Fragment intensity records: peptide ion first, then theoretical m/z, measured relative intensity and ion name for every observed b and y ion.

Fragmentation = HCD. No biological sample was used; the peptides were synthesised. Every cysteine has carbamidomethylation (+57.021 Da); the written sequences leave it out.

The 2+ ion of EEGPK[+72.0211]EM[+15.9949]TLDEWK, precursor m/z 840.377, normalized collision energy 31
147.113	69	y1
259.092	20	b2
316.114	7	b3
333.192	100	y2
396.200	22	y6^2
462.235	32	y3
534.239	1	y8^2
577.262	66	y4
613.283	10	b5
634.297	17	y9^2
682.824	72	y10^2
690.346	25	y5
711.334	57	y11^2
742.325	6	b6
775.856	3	y12^2
791.393	30	y6
938.429	40	y7
990.408	1	b8
1067.471	48	y8
1103.493	1	b9
1267.588	20	y9
1364.640	5	y10
1421.662	3	y11

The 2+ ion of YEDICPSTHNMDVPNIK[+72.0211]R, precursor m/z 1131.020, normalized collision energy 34
175.119	22	y1
293.113	26	b2
375.235	11	y2
408.140	87	b3
488.319	4	y3
521.224	11	b4
602.362	6	y4
648.330	10	y10^2
699.415	100	y5
742.370	3	y12^2
790.896	24	y13^2
798.483	90	y6
913.510	20	y7
1044.551	19	y8
1158.594	41	y9
1295.652	31	y10
1396.700	10	y11
1483.732	10	y12
1580.785	66	y13

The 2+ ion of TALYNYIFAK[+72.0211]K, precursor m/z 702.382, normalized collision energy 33
147.113	43	y1
173.092	100	b2
286.176	41	b3
347.229	65	y2
418.266	37	y3
421.245	8	y6^2
449.239	9	b4
565.334	79	y4
678.419	43	y5
841.482	38	y6
955.525	55	y7
1118.588	63	y8
1231.672	15	y9